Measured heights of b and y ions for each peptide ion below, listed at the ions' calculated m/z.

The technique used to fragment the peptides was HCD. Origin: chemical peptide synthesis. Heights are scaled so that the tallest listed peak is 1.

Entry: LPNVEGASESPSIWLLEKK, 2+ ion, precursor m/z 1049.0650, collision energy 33
[147.113, 0.214] <y1>
[211.144, 0.428] <b2>
[275.208, 0.521] <y2>
[325.187, 1.000] <b3>
[404.250, 0.286] <y3>
[424.255, 0.551] <b4>
[517.334, 0.479] <y4>
[553.298, 0.428] <b5>
[630.419, 0.459] <y5>
[681.357, 0.173] <b7>
[816.498, 0.786] <y6>
[897.431, 0.153] <b9>
[992.523, 0.245] <y18(2+)>
[1113.667, 0.653] <y9>
[1168.548, 0.153] <b12>
[1200.699, 0.531] <y10>
[1329.741, 0.306] <y11>
[1416.773, 0.694] <y12>
[1544.832, 0.959] <y14>
[1673.875, 0.725] <y15>
[1772.943, 0.143] <y16>
[1886.986, 0.224] <y17>

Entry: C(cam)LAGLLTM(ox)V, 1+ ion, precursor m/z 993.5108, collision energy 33
[265.122, 0.570] <y2>
[274.122, 0.510] <b2>
[345.159, 0.470] <b3>
[366.169, 0.450] <y3>
[402.181, 1.000] <b4>
[479.253, 0.100] <y4>
[515.265, 0.460] <b5>
[628.349, 0.110] <b6>

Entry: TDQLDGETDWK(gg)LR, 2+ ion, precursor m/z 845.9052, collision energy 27
[175.119, 0.110] <y1>
[217.082, 0.100] <b2>
[288.203, 0.170] <y2>
[345.140, 0.580] <b3>
[458.225, 0.130] <b4>
[530.341, 0.150] <y3>
[573.251, 0.130] <b5>
[673.839, 0.060] <y10(2+)>
[716.420, 0.240] <y4>
[737.868, 0.110] <y11(2+)>
[759.316, 0.090] <b7>
[795.381, 0.060] <y12(2+)>
[831.447, 0.170] <y5>
[932.495, 0.450] <y6>
[1061.537, 0.100] <y7>
[1118.559, 0.700] <y8>
[1233.586, 1.000] <y9>
[1346.670, 0.420] <y10>

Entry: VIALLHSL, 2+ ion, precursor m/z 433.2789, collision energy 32
[110.071, 0.630] <H immonium>
[132.102, 0.100] <y1>
[213.160, 0.470] <b2>
[219.134, 0.070] <y2>
[284.197, 0.110] <b3>
[356.193, 1.000] <y3>
[469.277, 0.240] <y4>
[582.361, 0.150] <y5>
[653.398, 0.910] <y6>
[766.482, 0.130] <y7>

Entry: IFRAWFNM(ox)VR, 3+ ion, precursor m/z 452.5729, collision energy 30
[175.119, 0.140] <y1>
[261.160, 0.020] <b2>
[274.187, 0.110] <y2>
[337.692, 0.030] <b5(2+)>
[417.261, 0.050] <b3>
[421.223, 0.110] <y3>
[488.298, 0.060] <b4>
[535.266, 0.360] <y4>
[548.279, 0.180] <y8(2+)>
[621.814, 1.000] <y9(2+)>
[674.377, 0.220] <b5>
[682.334, 0.110] <y5>
[821.446, 0.050] <b6>
[935.489, 0.020] <b7>
[939.451, 0.020] <y7>

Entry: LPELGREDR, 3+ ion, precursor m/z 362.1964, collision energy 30
[175.119, 0.220] <y1>
[290.146, 0.110] <y2>
[316.659, 0.050] <y5(2+)>
[340.187, 0.010] <b3>
[373.201, 0.430] <y6(2+)>
[419.188, 0.030] <y3>
[437.723, 0.590] <y7(2+)>
[486.249, 1.000] <y8(2+)>

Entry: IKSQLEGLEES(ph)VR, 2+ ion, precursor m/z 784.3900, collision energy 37
[175.119, 1.000] <y1>
[242.186, 0.770] <b2>
[274.187, 0.650] <y2>
[329.218, 0.390] <b3>
[441.186, 0.170] <y3>
[457.277, 0.250] <b4>
[869.376, 0.220] <y7>
[1111.503, 0.150] <y9>
[1326.594, 0.200] <y11>

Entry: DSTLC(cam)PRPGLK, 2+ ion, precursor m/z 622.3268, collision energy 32
[147.113, 0.070] <y1>
[203.066, 0.060] <b2>
[260.197, 0.010] <y2>
[304.114, 0.170] <b3>
[414.231, 0.090] <y7(2+)>
[414.271, 0.080] <y4>
[417.198, 0.100] <b4>
[470.773, 0.100] <y8(2+)>
[521.297, 0.150] <y9(2+)>
[564.813, 0.150] <y10(2+)>
[570.372, 0.030] <y5>
[577.229, 0.020] <b5>
[667.425, 1.000] <y6>
[827.456, 0.780] <y7>
[830.383, 0.070] <b7>
[940.540, 0.280] <y8>
[984.457, 0.020] <b9>
[1041.587, 0.100] <y9>
[1097.541, 0.050] <b10>

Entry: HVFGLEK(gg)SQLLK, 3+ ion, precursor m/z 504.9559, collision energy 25
[147.113, 0.760] <y1>
[187.144, 0.140] <y3(2+)>
[237.135, 0.350] <b2>
[260.197, 0.420] <y2>
[373.281, 0.160] <y3>
[415.758, 0.340] <y6(2+)>
[441.224, 0.250] <b4>
[463.248, 0.380] <b7(2+)>
[480.280, 0.420] <y7(2+)>
[501.340, 0.220] <y4>
[554.309, 0.690] <b5>
[570.793, 0.110] <b9(2+)>
[588.372, 1.000] <y5>
[627.336, 0.290] <b10(2+)>
[638.867, 0.300] <y10(2+)>
[683.351, 0.540] <b6>
[683.878, 0.180] <b11(2+)>
[830.509, 0.230] <y6>
[959.552, 0.130] <y7>

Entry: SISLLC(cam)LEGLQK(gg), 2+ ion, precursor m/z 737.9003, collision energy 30
[201.123, 0.900] <b2>
[261.156, 1.000] <y1>
[288.155, 0.570] <b3>
[389.214, 0.650] <y2>
[401.239, 0.310] <b4>
[481.242, 0.020] <y7(2+)>
[502.298, 0.210] <y3>
[514.324, 0.110] <b5>
[537.784, 0.070] <y8(2+)>
[559.320, 0.680] <y4>
[637.842, 0.030] <y10(2+)>
[674.354, 0.050] <b6>
[688.362, 0.370] <y5>
[694.384, 0.020] <y11(2+)>
[787.438, 0.030] <b7>
[801.446, 0.390] <y6>
[916.481, 0.020] <b8>
[961.477, 0.940] <y7>
[973.502, 0.040] <b9>
[1074.561, 0.620] <y8>
[1086.586, 0.030] <b10>
[1187.645, 0.150] <y9>
[1274.677, 0.510] <y10>

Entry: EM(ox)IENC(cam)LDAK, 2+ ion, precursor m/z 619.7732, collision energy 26
[147.113, 0.100] <y1>
[218.150, 0.230] <y2>
[277.085, 0.320] <b2>
[333.177, 0.290] <y3>
[390.169, 0.080] <b3>
[446.261, 0.130] <y4>
[481.734, 0.150] <y8(2+)>
[519.212, 0.020] <b4>
[555.252, 0.080] <y9(2+)>
[606.292, 0.280] <y5>
[633.255, 0.020] <b5>
[720.334, 0.760] <y6>
[793.286, 0.020] <b6>
[849.377, 1.000] <y7>
[962.461, 0.880] <y8>
[1021.396, 0.020] <b8>

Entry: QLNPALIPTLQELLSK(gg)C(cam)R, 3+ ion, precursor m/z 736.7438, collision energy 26
[175.119, 0.040] <y1>
[242.150, 0.360] <b2>
[332.663, 0.020] <y4(2+)>
[335.150, 0.110] <y2>
[356.193, 0.210] <b3>
[389.205, 0.040] <y5(2+)>
[445.747, 0.040] <y6(2+)>
[510.269, 0.020] <y7(2+)>
[524.283, 0.030] <b5>
[574.298, 0.050] <y8(2+)>
[577.287, 0.140] <y3>
[630.840, 0.040] <y9(2+)>
[637.367, 0.150] <b6>
[664.320, 0.450] <y4>
[681.364, 0.010] <y10(2+)>
[729.890, 1.000] <y11(2+)>
[750.451, 0.280] <b7>
[777.404, 0.340] <y5>
[786.432, 0.480] <y12(2+)>
[842.974, 0.170] <y13(2+)>
[878.493, 0.070] <y14(2+)>
[890.488, 0.160] <y6>
[927.019, 0.840] <y15(2+)>
[948.551, 0.030] <b9>
[984.041, 0.280] <y16(2+)>
[1019.530, 0.160] <y7>
[1040.583, 0.010] <y17(2+)>
[1061.635, 0.020] <b10>
[1147.589, 0.110] <y8>
[1189.694, 0.020] <b11>
[1260.673, 0.020] <y9>
[1318.737, 0.020] <b12>
[1361.721, 0.010] <y10>
[1458.773, 0.280] <y11>
[1571.857, 0.020] <y12>